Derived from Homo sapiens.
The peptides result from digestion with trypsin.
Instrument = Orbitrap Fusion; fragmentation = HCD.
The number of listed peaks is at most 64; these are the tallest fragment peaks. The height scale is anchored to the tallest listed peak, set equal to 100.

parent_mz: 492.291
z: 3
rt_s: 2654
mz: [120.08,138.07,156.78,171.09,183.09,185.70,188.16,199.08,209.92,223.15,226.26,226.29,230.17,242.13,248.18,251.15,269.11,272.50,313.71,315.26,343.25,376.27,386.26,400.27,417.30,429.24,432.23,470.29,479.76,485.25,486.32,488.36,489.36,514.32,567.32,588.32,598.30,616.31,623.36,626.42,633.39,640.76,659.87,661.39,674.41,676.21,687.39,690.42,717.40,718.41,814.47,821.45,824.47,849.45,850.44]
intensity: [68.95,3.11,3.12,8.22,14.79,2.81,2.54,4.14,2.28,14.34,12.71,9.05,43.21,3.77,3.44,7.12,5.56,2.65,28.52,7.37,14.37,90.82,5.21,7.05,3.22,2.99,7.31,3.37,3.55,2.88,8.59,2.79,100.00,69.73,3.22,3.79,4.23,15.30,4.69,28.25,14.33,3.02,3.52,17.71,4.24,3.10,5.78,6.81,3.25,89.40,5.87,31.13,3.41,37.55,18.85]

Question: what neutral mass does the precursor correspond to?
Evaluating 3 × (m/z − 1.00728) gives 1473.851 Da.

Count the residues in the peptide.
The peptide is 9 residues long.

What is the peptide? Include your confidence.
(tmt)-IGNFGMHLK(tmt)
Reliability: confident, 99%
Runners-up: none

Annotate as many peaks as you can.
Imm-F	120.08
int. HL-CO	223.15
tag ion	230.17
int. HL	251.15
int. MH	269.11
y3²⁺	313.71
a1	315.26
b1	343.25
y1	376.27
b2	400.27
b7-NH3²⁺	485.25
a3	486.32
y2	489.36
b3	514.32
y3	626.42
a4	633.39
b4	661.39
a5	690.42
b5	718.41
y5	814.47
a6	821.45
b6	849.45

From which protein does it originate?
TNF receptor-associated factor 6 (TRAF6, Q9Y4K3), residues 357 to 365.